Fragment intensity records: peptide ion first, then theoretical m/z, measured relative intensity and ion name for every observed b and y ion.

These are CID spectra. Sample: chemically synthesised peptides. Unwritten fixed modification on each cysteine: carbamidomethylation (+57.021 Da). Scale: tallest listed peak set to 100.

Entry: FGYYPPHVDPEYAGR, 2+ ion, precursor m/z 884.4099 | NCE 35
619.302/100 (y11^2)
692.336/75 (y6)
1076.484/40 (b9)
1237.596/40 (y11)
1140.543/20 (y10)
807.363/16 (y7)
522.249/16 (y9^2)
961.457/13 (b8)
700.833/11 (y12^2)
862.388/8 (b7)
906.432/7 (y8)
368.160/7 (b3)
466.241/7 (y4)
810.876/5 (y14^2)
1043.490/5 (y9)
570.775/3 (y10^2)
1302.579/3 (b11)
628.277/3 (b5)
782.365/2 (y13^2)
1465.642/2 (b12)
1400.659/2 (y12)
531.224/1 (b4)
1593.701/1 (b14)
725.329/1 (b6)
768.843/1 (b13^2)
303.178/1 (y3)
595.283/1 (y5)
733.325/1 (b12^2)
481.232/1 (b8^2)
1536.679/1 (b13)
404.185/1 (y7^2)
1173.536/1 (b10)
453.719/1 (y8^2)
587.272/1 (b10^2)
1620.744/1 (y14)

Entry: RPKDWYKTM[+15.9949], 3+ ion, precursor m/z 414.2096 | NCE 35
558.259/100 (y4)
382.256/69 (b3)
249.145/63 (b4^2)
497.283/60 (b4)
254.161/59 (b2)
395.196/57 (y3)
487.764/47 (b7^2)
342.185/37 (b5^2)
494.234/29 (y7^2)
744.339/25 (y5)
372.673/22 (y5^2)
538.288/22 (b8^2)
267.101/22 (y2)
166.053/16 (y1)
542.760/10 (y8^2)
859.365/7 (y6)
846.426/6 (b6)
423.716/5 (b6^2)
279.633/4 (y4^2)
430.186/4 (y6^2)
683.362/3 (b5)
191.632/2 (b3^2)
974.521/1 (b7)
127.584/1 (b2^2)
198.102/1 (y3^2)
987.460/1 (y7)
1084.513/1 (y8)

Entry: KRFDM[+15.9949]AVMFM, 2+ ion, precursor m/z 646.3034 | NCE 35
571.778/100 (b9^2)
864.440/75 (b7)
995.480/64 (b8)
297.127/49 (y2)
498.244/48 (b8^2)
547.299/39 (b4)
582.256/26 (y9^2)
745.308/18 (y6)
428.167/15 (y3)
432.272/12 (b3)
432.723/12 (b7^2)
765.371/11 (b6)
694.334/8 (b5)
598.273/5 (y5)
527.236/5 (y4)
1142.549/4 (b9)
383.189/4 (b6^2)
285.203/3 (b2)
1007.404/2 (y8)
1163.505/2 (y9)
860.335/1 (y7)

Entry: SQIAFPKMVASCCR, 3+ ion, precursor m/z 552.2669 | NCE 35
720.351/100 (y12^2)
663.809/70 (y11^2)
216.098/24 (b2)
628.291/18 (y10^2)
653.249/12 (y5)
329.182/10 (b3)
582.212/9 (y4)
537.294/9 (b10^2)
501.776/8 (b9^2)
495.180/5 (y3)
400.219/4 (b4)
580.810/3 (b11^2)
752.318/3 (y6)
452.241/2 (b8^2)
327.128/2 (y5^2)
547.287/2 (b5)
883.358/2 (y7)
772.435/2 (b7)
335.150/2 (y2)
376.663/2 (y6^2)
903.476/2 (b8)
442.183/2 (y7^2)
506.230/1 (y8^2)
291.610/1 (y4^2)
644.340/1 (b6)
1002.544/1 (b9)
248.094/1 (y3^2)
660.826/1 (b12^2)
175.119/1 (y1)
740.841/1 (b13^2)
386.721/1 (b7^2)
1073.581/1 (b10)
784.381/1 (y13^2)
1108.506/1 (y9)
1160.613/1 (b11)
168.078/1 (y2^2)

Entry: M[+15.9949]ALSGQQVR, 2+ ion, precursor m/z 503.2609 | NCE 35
674.358/100 (y6)
332.164/47 (b3)
587.326/35 (y5)
787.442/35 (y7)
219.080/25 (b2)
419.196/13 (b4)
402.246/9 (y3)
831.403/7 (b8)
274.187/6 (y2)
530.305/6 (y4)
175.119/5 (y1)
476.217/4 (b5)
394.225/3 (y7^2)
732.334/3 (b7)
858.479/3 (y8)
604.276/3 (b6)
337.683/1 (y6^2)
429.743/1 (y8^2)
294.167/1 (y5^2)
265.656/1 (y4^2)

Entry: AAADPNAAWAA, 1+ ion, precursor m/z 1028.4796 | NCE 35
868.395/100 (b9)
939.432/98 (b10)
682.315/50 (b8)
700.341/26 (y7)
611.278/24 (b7)
540.241/14 (b6)
815.368/6 (y8)
886.405/2 (y9)
957.442/1 (y10)
426.198/1 (b5)
329.146/1 (b4)
603.289/1 (y6)
418.208/1 (y4)
489.246/1 (y5)

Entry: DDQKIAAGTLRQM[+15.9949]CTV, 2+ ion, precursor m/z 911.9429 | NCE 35
796.916/100 (y14^2)
1223.587/95 (y11)
1081.513/68 (y9)
1152.550/51 (y10)
854.429/44 (y15^2)
600.299/38 (b5)
1336.671/36 (y12)
742.373/25 (b7)
810.360/24 (y6)
671.336/21 (b6)
853.403/20 (b15^2)
1169.627/19 (b11)
732.887/14 (y13^2)
1024.491/13 (y8)
802.880/10 (b14^2)
923.444/10 (y7)
487.215/9 (b4)
799.394/9 (b8)
1297.686/9 (b12)
359.120/7 (b3)
1013.526/7 (b10)
722.864/6 (b13^2)
654.259/6 (y5)
1444.721/3 (b13)
379.165/3 (y3)
526.200/3 (y4)
1464.766/2 (y13)
649.347/2 (b12^2)
612.297/2 (y11^2)
900.442/1 (b9)
585.317/1 (b11^2)
541.260/1 (y9^2)
576.779/1 (y10^2)
507.267/1 (b10^2)
400.201/1 (b8^2)

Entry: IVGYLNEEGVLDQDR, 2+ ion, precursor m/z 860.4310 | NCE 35
1174.533/100 (y10)
646.315/99 (y5)
802.405/96 (y7)
931.448/67 (y8)
533.231/65 (y4)
1287.618/64 (y11)
754.355/63 (y13^2)
745.384/39 (y6)
1074.547/38 (b10)
1060.491/37 (y9)
803.889/30 (y14^2)
1507.702/27 (y13)
1187.631/26 (b11)
418.204/26 (y3)
918.457/24 (b8)
1302.658/19 (b12)
546.329/16 (b5)
789.414/16 (b7)
433.245/13 (b4)
725.844/12 (y12^2)
644.312/11 (y11^2)
975.478/10 (b9)
660.372/9 (b6)
1545.743/7 (b14)
1450.681/5 (y12)
1430.716/4 (b13)
290.146/2 (y2)
270.181/2 (b3)
587.770/1 (y10^2)
466.228/1 (y8^2)

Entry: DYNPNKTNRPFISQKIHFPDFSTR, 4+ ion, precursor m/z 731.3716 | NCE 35
722.347/100 (y6)
805.073/44 (b20^3)
510.267/39 (y4)
685.357/36 (b17^3)
882.130/34 (y22^3)
869.415/31 (y7)
1006.474/24 (y8)
600.791/20 (b10^2)
959.003/14 (b16^2)
604.236/13 (b5)
838.413/13 (b14^2)
811.764/12 (y20^3)
902.460/11 (b15^2)
674.326/11 (b11^2)
773.750/11 (y19^3)
552.265/10 (b9^2)
639.671/10 (b16^3)
503.741/10 (y8^2)
910.478/9 (y15^2)
688.359/9 (y11^2)
625.294/8 (y5)
883.107/8 (b22^3)
659.355/8 (y16^3)
697.369/8 (y17^3)
861.952/6 (y14^2)
1027.532/6 (b17^2)
560.283/6 (y9^2)
833.379/5 (b7)
788.418/5 (y13^2)
1119.558/5 (y9)
774.384/5 (b13^2)
279.098/4 (b2)
916.789/4 (b23^3)
766.731/4 (b19^3)
624.330/4 (y10^2)
936.484/4 (y23^3)
435.211/4 (y7^2)
559.278/4 (b14^3)
734.380/4 (b18^3)
607.321/4 (y15^3)
361.677/4 (y6^2)
488.253/3 (y12^3)
947.422/3 (b8)
393.140/2 (b3)
487.581/2 (b12^3)
1101.066/2 (b18^2)
474.215/2 (b8^2)
988.529/2 (y16^2)
417.193/2 (b7^2)
516.592/2 (b13^3)
490.193/2 (b4)
1045.550/2 (y17^2)
459.242/2 (y11^3)
363.199/1 (y3)
1103.523/1 (b9)
276.167/1 (y2)
368.512/1 (b9^3)
400.863/1 (b10^3)
336.163/1 (y8^3)
1247.653/1 (y10)
449.886/1 (b11^3)
1200.576/1 (b10)
1149.593/1 (b19^2)
313.151/1 (y5^2)
1096.074/1 (y18^2)
1460.728/1 (b12)
1265.669/1 (y21^2)
255.637/1 (y4^2)
1462.744/1 (y12)
1347.644/1 (b11)
1375.712/1 (y11)
1280.640/1 (b21^2)
1547.760/1 (b13)
1722.896/1 (y14)

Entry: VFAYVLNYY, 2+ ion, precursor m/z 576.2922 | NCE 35
970.503/100 (b8)
693.397/92 (b6)
345.145/84 (y2)
481.245/60 (b4)
182.081/59 (y1)
459.187/56 (y3)
807.440/37 (b7)
671.340/36 (y5)
834.403/13 (y6)
247.144/12 (b2)
905.440/11 (y7)
580.313/8 (b5)
318.181/7 (b3)
1052.509/1 (y8)

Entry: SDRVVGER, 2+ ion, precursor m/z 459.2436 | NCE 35
358.214/100 (y6^2)
359.167/41 (b3)
743.368/32 (b7)
175.119/20 (y1)
559.320/20 (y5)
361.183/12 (y3)
557.304/9 (b5)
614.326/6 (b6)
415.728/4 (y7^2)
715.421/3 (y6)
203.066/2 (b2)
372.188/1 (b7^2)
304.162/1 (y2)
307.666/1 (b6^2)
830.448/1 (y7)
279.156/1 (b5^2)
280.164/1 (y5^2)

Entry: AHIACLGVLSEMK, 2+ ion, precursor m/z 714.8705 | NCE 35
1107.554/100 (y10)
1220.638/86 (y11)
763.402/37 (y7)
1036.517/37 (y9)
322.187/33 (b3)
666.339/25 (b6)
706.380/23 (y6)
935.513/20 (b9)
679.352/20 (y12^2)
876.486/18 (y8)
607.312/17 (y5)
822.429/16 (b8)
494.228/16 (y4)
209.103/14 (b2)
393.224/9 (b4)
1151.588/9 (b11)
553.255/9 (b5)
1282.628/7 (b12)
278.153/6 (y2)
1022.545/6 (b10)
723.361/4 (b7)
407.196/3 (y3)
576.298/1 (b11^2)
554.280/1 (y10^2)
610.823/1 (y11^2)
468.260/1 (b9^2)
518.762/1 (y9^2)
641.818/1 (b12^2)
511.776/1 (b10^2)
411.718/1 (b8^2)
362.184/1 (b7^2)
1357.697/1 (y12)
438.747/1 (y8^2)
382.205/1 (y7^2)

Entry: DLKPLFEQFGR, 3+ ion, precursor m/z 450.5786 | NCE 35
561.309/100 (y9^2)
507.267/79 (y4)
379.209/79 (y3)
422.234/68 (b7^2)
486.263/55 (b8^2)
229.118/37 (b2)
497.261/33 (y8^2)
714.419/32 (b6)
232.140/32 (y2)
567.350/30 (b5)
357.713/29 (b6^2)
636.310/23 (y5)
318.659/20 (y5^2)
254.137/15 (y4^2)
843.461/14 (b7)
392.193/13 (y6^2)
559.798/11 (b9^2)
175.119/3 (y1)
971.520/3 (b8)
588.308/3 (b10^2)
190.108/1 (y3^2)
783.378/1 (y6)
284.179/1 (b5^2)
454.266/1 (b4)
993.515/1 (y8)
227.637/1 (b4^2)
896.462/1 (y7)
179.110/1 (b3^2)

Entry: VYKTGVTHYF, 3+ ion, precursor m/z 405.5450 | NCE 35
558.280/100 (y9^2)
476.748/21 (y8^2)
549.303/12 (b5)
443.743/7 (b8^2)
567.256/6 (y4)
329.150/5 (y2)
525.274/4 (b9^2)
824.394/4 (y7)
263.139/3 (b2)
166.086/3 (y1)
391.234/3 (b3)
324.689/1 (b6^2)
723.346/1 (y6)
466.208/1 (y3)
333.666/1 (y5^2)
284.132/1 (y4^2)
275.155/1 (b5^2)
666.325/1 (y5)
749.419/1 (b7)
492.282/1 (b4)
375.213/1 (b7^2)
412.701/1 (y7^2)
362.177/1 (y6^2)
648.372/1 (b6)
886.478/1 (b8)
246.644/1 (b4^2)
952.489/1 (y8)
196.121/1 (b3^2)
233.608/1 (y3^2)